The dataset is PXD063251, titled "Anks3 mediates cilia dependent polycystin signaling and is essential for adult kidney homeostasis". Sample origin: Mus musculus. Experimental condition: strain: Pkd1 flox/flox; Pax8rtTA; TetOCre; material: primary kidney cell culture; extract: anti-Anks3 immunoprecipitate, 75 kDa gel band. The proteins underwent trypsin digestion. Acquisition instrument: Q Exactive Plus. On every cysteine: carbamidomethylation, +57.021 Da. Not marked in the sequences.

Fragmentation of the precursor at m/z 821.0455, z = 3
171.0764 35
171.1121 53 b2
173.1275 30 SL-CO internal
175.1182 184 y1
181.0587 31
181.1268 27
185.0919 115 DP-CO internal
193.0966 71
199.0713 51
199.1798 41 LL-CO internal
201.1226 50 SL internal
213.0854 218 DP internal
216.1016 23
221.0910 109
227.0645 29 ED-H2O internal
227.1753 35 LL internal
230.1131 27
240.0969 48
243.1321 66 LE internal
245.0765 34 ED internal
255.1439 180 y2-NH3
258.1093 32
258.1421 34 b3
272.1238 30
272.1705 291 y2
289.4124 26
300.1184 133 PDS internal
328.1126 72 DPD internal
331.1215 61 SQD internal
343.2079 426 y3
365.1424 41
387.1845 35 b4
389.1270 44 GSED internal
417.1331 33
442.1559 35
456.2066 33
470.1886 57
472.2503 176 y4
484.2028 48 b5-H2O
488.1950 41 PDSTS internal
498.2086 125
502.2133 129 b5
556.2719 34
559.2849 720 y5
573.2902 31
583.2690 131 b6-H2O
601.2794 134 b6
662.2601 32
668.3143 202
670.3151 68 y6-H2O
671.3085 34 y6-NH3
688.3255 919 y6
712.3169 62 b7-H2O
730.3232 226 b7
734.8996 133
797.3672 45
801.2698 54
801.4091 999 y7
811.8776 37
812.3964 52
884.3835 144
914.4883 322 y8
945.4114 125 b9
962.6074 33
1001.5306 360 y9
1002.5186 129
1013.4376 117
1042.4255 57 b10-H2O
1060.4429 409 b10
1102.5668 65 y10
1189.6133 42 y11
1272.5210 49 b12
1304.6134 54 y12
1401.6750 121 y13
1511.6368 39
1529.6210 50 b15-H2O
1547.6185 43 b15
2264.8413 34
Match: LGSEDVESQDPDSTSLLESEAPR
Confidence: secure
Close rivals: n/a
Modified residues: none; Calculated mass: 2460.1140 Da; Intensity explained: 79%; Bonds covered: 20 of 22; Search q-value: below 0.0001; Taxon: Mus musculus; Neutral mass: 2460.115 Da
Probable second peptide in the scan: GYVTFTSSDENTM[+15.9949]ESEGLCYR [z=3] - 221.0910 b2; 498.2086 y3; 668.3143 y5; 884.3835 y7; 1013.4376 y8